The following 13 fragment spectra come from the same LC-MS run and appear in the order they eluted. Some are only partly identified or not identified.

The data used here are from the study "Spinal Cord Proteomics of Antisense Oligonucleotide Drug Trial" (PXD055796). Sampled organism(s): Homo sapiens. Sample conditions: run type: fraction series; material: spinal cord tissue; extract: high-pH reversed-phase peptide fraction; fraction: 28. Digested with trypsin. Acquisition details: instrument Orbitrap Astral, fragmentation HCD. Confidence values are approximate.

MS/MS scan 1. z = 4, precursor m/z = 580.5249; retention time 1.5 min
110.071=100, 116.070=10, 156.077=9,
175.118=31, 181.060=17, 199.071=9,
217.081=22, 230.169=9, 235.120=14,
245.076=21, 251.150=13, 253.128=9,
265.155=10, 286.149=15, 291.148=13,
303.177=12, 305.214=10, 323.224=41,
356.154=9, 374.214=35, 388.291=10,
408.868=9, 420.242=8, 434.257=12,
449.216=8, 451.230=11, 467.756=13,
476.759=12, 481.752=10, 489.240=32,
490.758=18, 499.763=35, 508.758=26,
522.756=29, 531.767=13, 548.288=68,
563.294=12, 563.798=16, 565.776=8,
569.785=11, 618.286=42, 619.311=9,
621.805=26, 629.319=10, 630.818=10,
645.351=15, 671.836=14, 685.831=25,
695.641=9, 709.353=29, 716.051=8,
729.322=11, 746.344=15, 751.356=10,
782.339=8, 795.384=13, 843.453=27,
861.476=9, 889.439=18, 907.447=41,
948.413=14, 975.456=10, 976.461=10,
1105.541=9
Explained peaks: 175.118 (y1 +R) | 303.177 (y2 +Q) | 374.214 (y3 +A) | 489.240 (y4 +D) | 618.286 (y5 +E) | 746.344 (y6 +Q) | 948.413 (y8 +MA) | 420.242 (b1 +[TMTpro]-D) | 1105.541 (b7) | 621.805 (b8^2+ +H) | 685.831 (b9^2+ +Q) | 751.356 (b10^2+ +M) | 286.149 (y2-NH3) | 729.322 (y6-NH3) | 110.071 (immonium H) | 305.214 (whole tag)
Call: [TMTpro]-DENQSINHQMAQEDAQR with an M+1 precursor
Conf.: confident
Also possible: none close
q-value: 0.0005 | Protein: Annexin A7 (ANXA7, P20073)

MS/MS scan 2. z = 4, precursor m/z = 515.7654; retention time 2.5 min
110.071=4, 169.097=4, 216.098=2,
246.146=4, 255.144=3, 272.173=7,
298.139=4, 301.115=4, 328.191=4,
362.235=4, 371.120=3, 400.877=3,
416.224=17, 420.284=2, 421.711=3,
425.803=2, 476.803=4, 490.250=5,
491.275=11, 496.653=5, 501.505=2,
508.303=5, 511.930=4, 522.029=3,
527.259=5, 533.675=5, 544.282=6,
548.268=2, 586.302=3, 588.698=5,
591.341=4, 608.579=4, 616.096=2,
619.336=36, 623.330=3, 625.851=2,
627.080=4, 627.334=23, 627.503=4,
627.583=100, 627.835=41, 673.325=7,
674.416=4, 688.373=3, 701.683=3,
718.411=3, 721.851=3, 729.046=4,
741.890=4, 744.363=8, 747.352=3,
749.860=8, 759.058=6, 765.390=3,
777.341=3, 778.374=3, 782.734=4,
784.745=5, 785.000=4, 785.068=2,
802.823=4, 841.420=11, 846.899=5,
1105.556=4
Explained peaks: 272.173 (y2 +PR) | 416.224 (y4 +GS) | 544.282 (y5 +Q) | 673.325 (y6 +E) | 744.363 (y7 +A) | 841.420 (y8 +P) | 362.235 (b1 +[TMTpro]-G) | 491.275 (b2 +E) | 619.336 (b3 +Q) | 718.411 (b4 +V) | 1105.556 (b8) | 255.144 (y2-NH3) | 527.259 (y5-NH3) | 591.341 (a3) | 298.139 (int. PAE) | 301.115 (int. QN[Deamidated]G)
Call: [TMTpro]-GEQVSQN[Deamidated]GLPAEQGSPR with an M+1 precursor
Conf.: probable
Also possible: none close
Protein: Spectrin beta chain, non-erythrocytic 1 (SPTBN1, Q01082)

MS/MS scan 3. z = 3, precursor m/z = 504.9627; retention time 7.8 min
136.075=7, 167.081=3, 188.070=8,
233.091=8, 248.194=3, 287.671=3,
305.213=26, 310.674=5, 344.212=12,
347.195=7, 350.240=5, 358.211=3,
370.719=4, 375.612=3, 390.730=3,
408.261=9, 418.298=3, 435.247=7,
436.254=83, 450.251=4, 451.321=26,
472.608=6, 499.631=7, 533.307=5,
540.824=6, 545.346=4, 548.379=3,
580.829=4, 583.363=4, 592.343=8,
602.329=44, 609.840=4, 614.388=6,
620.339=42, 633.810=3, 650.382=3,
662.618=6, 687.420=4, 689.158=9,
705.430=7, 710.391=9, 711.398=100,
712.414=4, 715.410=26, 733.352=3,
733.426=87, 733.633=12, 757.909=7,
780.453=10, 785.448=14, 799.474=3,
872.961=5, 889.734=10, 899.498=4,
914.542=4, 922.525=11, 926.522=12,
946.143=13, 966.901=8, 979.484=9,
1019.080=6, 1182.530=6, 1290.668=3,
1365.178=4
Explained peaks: 451.321 (y1 +K[TMTpro]) | 614.388 (y2 +Y) | 780.453 (y4 +PS[Dehydrated]) | 390.730 (y4^2+) | 436.254 (b1 +[TMTpro]-M) | 533.307 (b2 +P) | 620.339 (b3 +S) | 733.426 (b4 +L) | 899.498 (b6 +PS[Dehydrated]) | 602.329 (b3-H2O) | 715.410 (b4-H2O) | 408.261 (a1) | 592.343 (a3) | 705.430 (a4) | 167.081 (int. PS[Dehydrated]) | 233.091 (int. S[Dehydrated]Y) | 136.075 (immonium Y) | 305.213 (whole tag)
Call: [TMTpro]-MPSLPS[Dehydrated]YK[TMTpro]
Conf.: probable
Also possible: none close
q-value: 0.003 | Protein: Transketolase (TKT, P29401)

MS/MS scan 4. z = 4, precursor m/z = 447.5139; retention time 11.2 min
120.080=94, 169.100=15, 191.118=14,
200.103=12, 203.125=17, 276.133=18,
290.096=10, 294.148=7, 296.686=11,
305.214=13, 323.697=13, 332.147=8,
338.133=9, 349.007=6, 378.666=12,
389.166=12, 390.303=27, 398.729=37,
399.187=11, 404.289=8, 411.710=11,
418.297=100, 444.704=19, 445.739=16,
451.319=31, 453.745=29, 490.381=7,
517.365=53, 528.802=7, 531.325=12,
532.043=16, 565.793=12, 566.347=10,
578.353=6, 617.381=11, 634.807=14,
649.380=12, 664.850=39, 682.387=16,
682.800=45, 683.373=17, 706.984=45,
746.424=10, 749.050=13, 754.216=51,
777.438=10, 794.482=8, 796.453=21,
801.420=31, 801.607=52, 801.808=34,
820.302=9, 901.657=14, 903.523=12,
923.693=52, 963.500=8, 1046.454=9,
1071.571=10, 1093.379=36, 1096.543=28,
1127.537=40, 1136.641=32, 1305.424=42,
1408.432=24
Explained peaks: 451.319 (y1 +K[TMTpro]) | 566.347 (y2 +D) | 649.380 (y3 +T[Dehydrated]) | 796.453 (y4 +F) | 398.729 (y4^2+) | 1071.571 (y6 +FQ) | 418.297 (b1 +[TMTpro]-L) | 517.365 (b2 +V) | 390.303 (a1) | 120.080 (immonium F) | 305.214 (whole tag)
Call: [TMTpro]-LVQAFQFT[Dehydrated]DK[TMTpro]
Conf.: probable
Also possible: none close
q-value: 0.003 | Protein: Peroxiredoxin-1 (PRDX1, Q06830)

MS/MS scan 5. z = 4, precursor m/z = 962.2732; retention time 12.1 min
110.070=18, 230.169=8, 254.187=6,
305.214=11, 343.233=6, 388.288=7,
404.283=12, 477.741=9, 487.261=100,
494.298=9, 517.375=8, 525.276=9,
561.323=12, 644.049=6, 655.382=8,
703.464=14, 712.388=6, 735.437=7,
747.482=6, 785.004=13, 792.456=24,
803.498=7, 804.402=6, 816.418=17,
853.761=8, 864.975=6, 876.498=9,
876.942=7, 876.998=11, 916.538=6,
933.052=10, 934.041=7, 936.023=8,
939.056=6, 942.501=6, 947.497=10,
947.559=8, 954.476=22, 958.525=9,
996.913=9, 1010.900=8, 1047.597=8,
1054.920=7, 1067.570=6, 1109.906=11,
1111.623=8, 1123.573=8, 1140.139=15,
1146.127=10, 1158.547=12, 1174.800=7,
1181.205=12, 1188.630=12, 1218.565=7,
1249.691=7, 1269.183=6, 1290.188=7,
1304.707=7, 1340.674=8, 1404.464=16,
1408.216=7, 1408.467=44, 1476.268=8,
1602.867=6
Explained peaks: 487.261 (y4) | 816.418 (y7 +LTD) | 1123.573 (y10 +GLH) | 1109.906 (y29^3+) | 404.283 (b1 +[TMTpro]-V) | 703.464 (b4 +LSV) | 792.456 (b9^2+) | 876.498 (b11^2+ +PA) | 933.052 (b12^2+ +I) | 1269.183 (b19^2+) | 1304.707 (b20^2+ +A) | 525.276 (y9-NH3^2+) | 110.070 (immonium H) | 305.214 (whole tag) | 876.998 (b11^2+ 13C)
Call: [TMTpro]-VLSVC[Carbamidomethyl]SSNK[TMTpro]PAIVEAGGMQALGLHLTDPSQR with an M+2 precursor
Conf.: probable
Also possible: none close
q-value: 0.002 | Protein: Catenin beta-1 (CTNNB1, P35222)

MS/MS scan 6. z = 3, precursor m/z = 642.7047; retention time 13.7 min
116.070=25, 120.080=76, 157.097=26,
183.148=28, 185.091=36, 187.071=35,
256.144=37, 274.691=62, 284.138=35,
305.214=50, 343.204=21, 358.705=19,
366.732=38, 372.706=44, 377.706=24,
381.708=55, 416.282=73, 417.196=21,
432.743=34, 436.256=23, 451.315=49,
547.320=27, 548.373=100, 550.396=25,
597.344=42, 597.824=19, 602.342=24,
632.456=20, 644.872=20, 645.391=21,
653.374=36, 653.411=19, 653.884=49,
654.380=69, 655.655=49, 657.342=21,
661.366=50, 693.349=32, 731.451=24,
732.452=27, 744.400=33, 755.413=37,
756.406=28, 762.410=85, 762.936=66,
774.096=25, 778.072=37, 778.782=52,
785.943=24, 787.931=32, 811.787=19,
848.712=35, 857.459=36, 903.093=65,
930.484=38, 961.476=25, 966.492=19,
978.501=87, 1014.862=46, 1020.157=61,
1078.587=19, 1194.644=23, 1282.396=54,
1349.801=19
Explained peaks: no assignments
Call: unknown

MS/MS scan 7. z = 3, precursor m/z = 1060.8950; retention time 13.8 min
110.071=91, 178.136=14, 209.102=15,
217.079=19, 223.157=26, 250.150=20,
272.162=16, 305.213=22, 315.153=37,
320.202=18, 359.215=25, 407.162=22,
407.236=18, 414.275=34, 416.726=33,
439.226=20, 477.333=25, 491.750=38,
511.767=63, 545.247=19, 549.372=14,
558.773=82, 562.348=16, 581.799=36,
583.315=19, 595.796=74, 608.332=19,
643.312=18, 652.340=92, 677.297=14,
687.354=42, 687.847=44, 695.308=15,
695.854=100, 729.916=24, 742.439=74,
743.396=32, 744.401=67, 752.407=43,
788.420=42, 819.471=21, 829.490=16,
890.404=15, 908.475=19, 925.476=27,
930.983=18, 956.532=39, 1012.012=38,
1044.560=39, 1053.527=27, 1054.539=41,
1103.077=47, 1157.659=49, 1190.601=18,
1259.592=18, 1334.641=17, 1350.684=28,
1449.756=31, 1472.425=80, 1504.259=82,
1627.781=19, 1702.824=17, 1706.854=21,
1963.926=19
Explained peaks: 742.439 (y3 +YQK[TMTpro]) | 829.490 (y4 +S) | 1044.560 (y6 +SQ) | 1157.659 (y7 +L) | 1449.756 (y9 +EY) | 583.315 (b2 +[TMTpro]-MF) | 1053.527 (b7) | 1190.601 (b8 +H) | 595.796 (b8^2+) | 652.340 (b9^2+ +L) | 695.854 (b10^2+ +S) | 752.407 (b11^2+ +I) | 1012.012 (b15^2+) | 562.348 (y2-NH3) | 687.354 (b10-NH3^2+) | 743.396 (b11-H2O^2+) | 1103.077 (b17-H2O^2+) | 1054.539 (precursor-H2O^3+) | 209.102 (int. AH) | 110.071 (immonium H) | 305.213 (whole tag)
Call: [TMTpro]-MFLGDNAHLSIINEYLSQSYQK[TMTpro] with an M+1 precursor
Conf.: confident
Also possible: none close
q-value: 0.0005 | Protein: Ras GTPase-activating-like protein IQGAP1 (IQGAP1, P46940)

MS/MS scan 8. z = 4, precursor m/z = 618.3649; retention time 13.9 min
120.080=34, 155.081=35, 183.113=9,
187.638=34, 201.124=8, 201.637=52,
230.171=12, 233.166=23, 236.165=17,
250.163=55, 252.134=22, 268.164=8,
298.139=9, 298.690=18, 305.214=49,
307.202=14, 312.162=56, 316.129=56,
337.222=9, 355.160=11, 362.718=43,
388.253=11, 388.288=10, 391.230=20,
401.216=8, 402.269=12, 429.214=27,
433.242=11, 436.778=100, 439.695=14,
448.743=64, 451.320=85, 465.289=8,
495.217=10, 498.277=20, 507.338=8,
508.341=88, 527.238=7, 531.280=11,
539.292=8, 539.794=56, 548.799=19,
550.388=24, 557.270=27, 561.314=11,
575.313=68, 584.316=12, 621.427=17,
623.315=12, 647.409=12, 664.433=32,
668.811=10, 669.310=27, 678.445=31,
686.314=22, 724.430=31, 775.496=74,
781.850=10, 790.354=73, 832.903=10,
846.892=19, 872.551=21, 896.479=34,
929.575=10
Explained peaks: 451.320 (y1 +K[TMTpro]) | 508.341 (y2 +G) | 621.427 (y3 +L) | 678.445 (y4 +G) | 775.496 (y5 +P) | 388.253 (y5^2+) | 872.551 (y6 +P) | 436.778 (y6^2+) | 929.575 (y7 +G) | 465.289 (y7^2+) | 402.269 (b1 +[TMTpro]-P) | 724.430 (b4 +PPQ) | 896.479 (b6 +GD) | 252.134 (int. GPP) | 268.164 (int. LGP) | 433.242 (int. TALF) | 495.217 (int. PPQGD) | 120.080 (immonium F) | 305.214 (whole tag)
Call: [TMTpro]-PPPQGDVTALFLGPPGLGK[TMTpro] with an M+1 precursor
Conf.: confident
Also possible: none close
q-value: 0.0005 | Protein: Immunity-related GTPase family Q protein (IRGQ, Q8WZA9)

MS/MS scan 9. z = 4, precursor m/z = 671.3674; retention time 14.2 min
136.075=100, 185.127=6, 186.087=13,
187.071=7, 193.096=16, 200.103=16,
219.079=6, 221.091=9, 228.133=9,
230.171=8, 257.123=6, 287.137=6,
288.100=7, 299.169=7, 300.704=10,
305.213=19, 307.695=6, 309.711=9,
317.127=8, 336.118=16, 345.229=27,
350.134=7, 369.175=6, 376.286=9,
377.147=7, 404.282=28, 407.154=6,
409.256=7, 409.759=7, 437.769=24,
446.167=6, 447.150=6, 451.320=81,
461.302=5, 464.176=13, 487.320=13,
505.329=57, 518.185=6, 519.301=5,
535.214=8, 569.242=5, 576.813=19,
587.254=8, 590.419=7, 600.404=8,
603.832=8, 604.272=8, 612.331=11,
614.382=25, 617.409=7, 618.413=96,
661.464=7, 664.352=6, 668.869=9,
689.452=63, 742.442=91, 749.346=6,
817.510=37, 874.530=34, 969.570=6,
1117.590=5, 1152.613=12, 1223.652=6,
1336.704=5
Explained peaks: 451.320 (y1 +K[TMTpro]) | 614.382 (y2 +Y) | 307.695 (y2^2+) | 742.442 (y4 +AG) | 969.570 (y6 +NI) | 404.282 (b1 +[TMTpro]-V) | 505.329 (b2 +T) | 618.413 (b3 +I) | 689.452 (b4 +A) | 817.510 (b5 +Q) | 874.530 (b6 +G) | 1152.613 (b8 +YD) | 1223.652 (b9 +A) | 664.352 (y10-H2O^2+) | 487.320 (b2-H2O) | 600.404 (b3-H2O) | 376.286 (a1) | 590.419 (a3) | 185.127 (int. IA) | 186.087 (int. QG) | 187.071 (int. DA) | 193.096 (int. GY-CO) | 200.103 (int. AQ) | 219.079 (int. SM) | 221.091 (int. GY) | 228.133 (int. NI) | 257.123 (int. AQG) | 299.169 (int. ANI) | 317.127 (int. MAN) | 336.118 (int. GYD) | 350.134 (int. YDA) | 377.147 (int. SSMA) | 407.154 (int. GYDA) | 464.176 (int. QGYD) | 136.075 (immonium Y) | 305.213 (whole tag)
Call: [TMTpro]-VTIAQGYDALSSMANIAGYK[TMTpro] with an M+1 precursor
Conf.: confident
Also possible: none close
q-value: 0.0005 | Protein: NAD(P) transhydrogenase, mitochondrial (NNT, Q13423)

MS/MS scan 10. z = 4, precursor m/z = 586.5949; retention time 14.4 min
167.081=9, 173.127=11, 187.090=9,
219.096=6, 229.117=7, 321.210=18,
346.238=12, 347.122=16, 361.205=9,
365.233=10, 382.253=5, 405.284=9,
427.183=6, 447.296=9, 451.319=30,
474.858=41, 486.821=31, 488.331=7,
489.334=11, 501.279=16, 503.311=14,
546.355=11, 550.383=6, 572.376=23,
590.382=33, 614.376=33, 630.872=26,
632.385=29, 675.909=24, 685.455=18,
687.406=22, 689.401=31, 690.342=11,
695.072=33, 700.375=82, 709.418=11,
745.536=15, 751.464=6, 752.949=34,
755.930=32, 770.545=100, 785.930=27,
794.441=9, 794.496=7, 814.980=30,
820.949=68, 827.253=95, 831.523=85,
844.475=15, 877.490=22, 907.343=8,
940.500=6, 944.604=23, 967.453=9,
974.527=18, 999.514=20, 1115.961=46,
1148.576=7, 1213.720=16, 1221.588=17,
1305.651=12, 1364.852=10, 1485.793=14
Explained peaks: 451.319 (y1 +K[TMTpro]) | 550.383 (y2 +V) | 974.527 (y5 +IE[Cation:Na]C[Carbamidomethyl]) | 700.375 (y9^2+) | 820.949 (y12^2+ +AGI) | 877.490 (y13^2+ +I) | 489.334 (b2 +[TMTpro]-AI) | 590.382 (b3 +T) | 831.523 (b6 +IAG) | 944.604 (b7 +I) | 572.376 (b3-H2O) | 685.455 (b4-H2O) | 690.342 (int. PQSIIE[Cation:Na])
Call: [TMTpro]-AITIAGIPQSIIEC[Carbamidomethyl]VK[TMTpro] and a sodium ion in place of a proton (+21.982 Da), position not fixed by the fragments
Conf.: probable
Also possible: none close
Protein: Poly(rC)-binding protein 2 (PCBP2, Q15366)

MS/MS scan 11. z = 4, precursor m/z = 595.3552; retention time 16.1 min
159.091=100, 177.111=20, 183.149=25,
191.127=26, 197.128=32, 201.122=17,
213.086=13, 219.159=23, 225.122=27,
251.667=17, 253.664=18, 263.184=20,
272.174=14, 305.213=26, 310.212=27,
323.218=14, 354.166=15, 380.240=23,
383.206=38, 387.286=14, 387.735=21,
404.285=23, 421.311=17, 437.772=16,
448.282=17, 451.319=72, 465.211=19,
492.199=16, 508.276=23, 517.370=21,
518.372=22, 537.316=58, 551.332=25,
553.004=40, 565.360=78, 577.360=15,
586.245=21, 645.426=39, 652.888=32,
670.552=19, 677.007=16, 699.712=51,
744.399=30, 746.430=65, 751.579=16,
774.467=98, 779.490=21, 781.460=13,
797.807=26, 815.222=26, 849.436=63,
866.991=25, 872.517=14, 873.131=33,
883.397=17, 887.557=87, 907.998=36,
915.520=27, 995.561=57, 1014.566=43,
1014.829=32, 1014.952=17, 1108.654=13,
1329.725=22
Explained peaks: 451.319 (y1 +K[TMTpro]) | 565.360 (y2 +N) | 779.490 (y4 +TL) | 995.561 (y6 +SE) | 1108.654 (y7 +L) | 652.888 (y9^2+ +PV) | 866.991 (y12^2+ +EIW) | 404.285 (b1 +[TMTpro]-V) | 517.370 (b2 +I) | 645.426 (b3 +Q) | 774.467 (b4 +E) | 887.557 (b5 +I) | 310.212 (int. PVL) | 383.206 (int. WPV) | 159.091 (immonium W) | 305.213 (whole tag) | 518.372 (b2 13C)
Call: [TMTpro]-VIQEIWPVLSETLNK[TMTpro] with an M+1 precursor
Conf.: confident
Also possible: none close
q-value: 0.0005 | Protein: Transportin-3 (TNPO3, Q9Y5L0)

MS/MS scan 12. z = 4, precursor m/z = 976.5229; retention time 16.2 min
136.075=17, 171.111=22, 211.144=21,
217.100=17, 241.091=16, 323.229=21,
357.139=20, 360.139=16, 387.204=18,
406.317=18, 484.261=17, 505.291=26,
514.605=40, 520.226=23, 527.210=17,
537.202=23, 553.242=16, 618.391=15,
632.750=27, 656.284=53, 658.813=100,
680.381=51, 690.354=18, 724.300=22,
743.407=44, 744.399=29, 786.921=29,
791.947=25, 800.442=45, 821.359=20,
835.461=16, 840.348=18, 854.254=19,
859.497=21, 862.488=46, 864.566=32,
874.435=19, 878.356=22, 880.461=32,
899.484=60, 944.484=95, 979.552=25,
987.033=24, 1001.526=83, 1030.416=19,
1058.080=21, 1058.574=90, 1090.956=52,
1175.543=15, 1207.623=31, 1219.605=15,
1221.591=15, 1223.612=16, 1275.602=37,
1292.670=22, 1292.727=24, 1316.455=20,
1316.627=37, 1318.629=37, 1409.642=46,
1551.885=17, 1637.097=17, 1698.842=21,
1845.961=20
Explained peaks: 724.300 (y5) | 821.359 (y6 +P) | 1316.627 (y11) | 658.813 (y11^2+) | 1207.623 (y20^2+) | 505.291 (b2 +[TMTpro]-AE) | 800.442 (b9^2+) | 880.461 (b10^2+ +C[Carbamidomethyl]) | 944.484 (b11^2+ +Q) | 1292.727 (b17^2+) | 241.091 (y3-NH3^2+) | 553.242 (y9-NH3^2+) | 136.075 (immonium Y)
Call: [TMTpro]-AEDASK[TMTpro]FELC[Carbamidomethyl]QLLPLFLPPTTVPPEC[Carbamidomethyl]YR with an M+3 precursor
Conf.: probable
Also possible: none close
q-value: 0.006 | Protein: Neurochondrin (NCDN, Q9UBB6)

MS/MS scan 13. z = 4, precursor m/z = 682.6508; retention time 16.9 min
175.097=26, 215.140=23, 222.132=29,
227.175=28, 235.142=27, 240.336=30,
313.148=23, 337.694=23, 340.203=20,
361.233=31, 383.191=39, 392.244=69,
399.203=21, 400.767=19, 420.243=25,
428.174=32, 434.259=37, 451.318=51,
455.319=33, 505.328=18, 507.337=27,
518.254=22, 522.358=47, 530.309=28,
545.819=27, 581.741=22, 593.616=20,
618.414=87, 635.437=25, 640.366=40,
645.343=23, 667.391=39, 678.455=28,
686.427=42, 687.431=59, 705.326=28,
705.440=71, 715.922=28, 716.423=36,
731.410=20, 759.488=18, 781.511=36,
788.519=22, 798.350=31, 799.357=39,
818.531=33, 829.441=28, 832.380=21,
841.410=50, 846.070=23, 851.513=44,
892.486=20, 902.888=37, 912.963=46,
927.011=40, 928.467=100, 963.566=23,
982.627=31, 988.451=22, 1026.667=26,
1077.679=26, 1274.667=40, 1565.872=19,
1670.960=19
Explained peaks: 451.318 (y1 +K[TMTpro]) | 522.358 (y2 +A) | 635.437 (y3 +I) | 851.513 (y5 +SE) | 1077.679 (y7 +LL) | 392.244 (b1 +[TMTpro]-S) | 505.328 (b2 +L) | 618.414 (b3 +L) | 705.440 (b4 +S) | 818.531 (b5 +I) | 687.431 (b4-H2O) | 313.148 (int. PNT) | 428.174 (int. PNTD)
Call: [TMTpro]-SLLSIPNTDYIQLLSEIAK[TMTpro] with an M+1 precursor
Conf.: confident
Also possible: none close
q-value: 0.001 | Protein: Interferon-inducible double-stranded RNA-dependent protein kinase activator A (PRKRA, O75569)